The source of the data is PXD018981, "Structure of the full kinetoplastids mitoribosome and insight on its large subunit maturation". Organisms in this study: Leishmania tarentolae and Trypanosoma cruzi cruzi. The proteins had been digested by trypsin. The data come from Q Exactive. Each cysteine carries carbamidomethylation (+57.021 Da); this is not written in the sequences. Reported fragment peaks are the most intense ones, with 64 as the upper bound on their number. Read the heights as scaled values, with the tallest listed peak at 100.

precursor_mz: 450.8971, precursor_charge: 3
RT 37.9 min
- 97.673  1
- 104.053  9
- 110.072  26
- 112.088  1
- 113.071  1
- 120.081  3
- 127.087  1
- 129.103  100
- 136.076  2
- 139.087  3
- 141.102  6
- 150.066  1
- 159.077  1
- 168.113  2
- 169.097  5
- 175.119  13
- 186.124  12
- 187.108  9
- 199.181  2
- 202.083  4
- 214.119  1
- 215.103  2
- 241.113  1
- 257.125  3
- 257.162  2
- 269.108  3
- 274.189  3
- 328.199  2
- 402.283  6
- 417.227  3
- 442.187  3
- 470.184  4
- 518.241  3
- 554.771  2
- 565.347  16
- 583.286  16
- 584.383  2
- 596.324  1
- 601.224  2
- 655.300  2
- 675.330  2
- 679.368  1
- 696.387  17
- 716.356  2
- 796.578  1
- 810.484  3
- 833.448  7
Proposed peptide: GKGGSMHMYKVR
Assignment confidence: near certain, 99%
Error: -0.1 ppm | Intensity explained: 50% | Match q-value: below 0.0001 | Species: Leishmania tarentolae
Peak annotations: 104.053 is imm M, 110.072 is imm H, 112.088 is imm R-NH3, 113.071 is b3-H2O++, 136.076 is imm Y, 168.113 is b2-H2O, 169.097 is b2-NH3, 175.119 is y1, 186.124 is b2, 202.083 is int. GGS, 241.113 is int. MH-CO, 257.162 is y2-NH3, 269.108 is int. MH, 274.189 is y2, 402.283 is y3, 417.227 is y6++, 518.241 is b6, 554.771 is y9++, 565.347 is y4, 583.286 is y10++, 655.300 is b7, 679.368 is y5-NH3, 696.387 is y5, 833.448 is y6